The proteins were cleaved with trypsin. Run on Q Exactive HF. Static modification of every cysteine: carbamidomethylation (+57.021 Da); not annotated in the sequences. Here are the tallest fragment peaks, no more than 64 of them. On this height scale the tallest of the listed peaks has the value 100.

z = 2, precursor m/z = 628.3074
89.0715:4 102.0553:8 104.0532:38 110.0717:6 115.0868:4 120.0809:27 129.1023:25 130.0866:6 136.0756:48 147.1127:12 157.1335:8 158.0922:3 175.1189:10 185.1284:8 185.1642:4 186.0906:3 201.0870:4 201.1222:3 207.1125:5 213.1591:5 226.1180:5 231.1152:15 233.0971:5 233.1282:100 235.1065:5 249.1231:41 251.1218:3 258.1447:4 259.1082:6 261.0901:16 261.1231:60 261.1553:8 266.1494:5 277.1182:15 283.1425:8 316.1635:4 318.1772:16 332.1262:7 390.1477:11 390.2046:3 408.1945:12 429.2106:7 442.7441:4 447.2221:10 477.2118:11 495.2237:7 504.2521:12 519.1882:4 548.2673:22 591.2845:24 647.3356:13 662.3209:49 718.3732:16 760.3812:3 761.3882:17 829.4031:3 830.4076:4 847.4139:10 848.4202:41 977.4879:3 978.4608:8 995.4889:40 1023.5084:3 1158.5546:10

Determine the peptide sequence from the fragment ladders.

The neutral mass is 1254.600 Da for the 2+ precursor at m/z 628.3074.

y series | from C-terminus | start H2O + H+ (19.018):
y1 175.1189: +156.1011 = R
y 504.2521: +329.1332 = unidentified residues
y 591.2845: +87.0324 = S
y 662.3209: +71.0364 = A
y 761.3882: +99.0673 = V
y 848.4202: +87.0320 = S
y 995.4889: +147.0687 = F
y 1158.5546: +163.0657 = Y
From the last y ion up to MH+: 97.05 = P

The b series is read from the N-terminus and starts from a proton (1.007):
b2 261.1231: +260.1158 = a gap that fits L/I + M(+15.99), or P + Y (order open)
b3 408.1945: +147.0714 = F
b4 495.2237: +87.0292 = S

Reading, N- to C-terminus: PYFSVAS(329.1332 Da)R (unresolved stretches are given as masses).

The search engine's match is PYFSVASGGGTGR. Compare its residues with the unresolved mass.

Gap 329.1332 -> GGGTG (329.134)
Calculated mass 1254.599 Da; observed 1254.600 Da.

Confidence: almost certain
Assignments: 175.1189 is y1, 504.2521 is y6, 591.2845 is y7, 662.3209 is y8, 761.3882 is y9, 848.4202 is y10, 995.4889 is y11, 1158.5546 is y12, 261.1231 is b2, 408.1945 is b3, 495.2237 is b4, 158.0922 is y1-NH3, 316.1635 is y3-NH3, 830.4076 is y10-H2O, 977.4879 is y11-H2O, 978.4608 is y11-NH3, 477.2118 is b4-H2O, 233.1282 is a2, 207.1125 is int(FS-CO), 235.1065 is int(FS), 258.1447 is int(SVA), 120.0809 is imm(F), 136.0756 is imm(Y)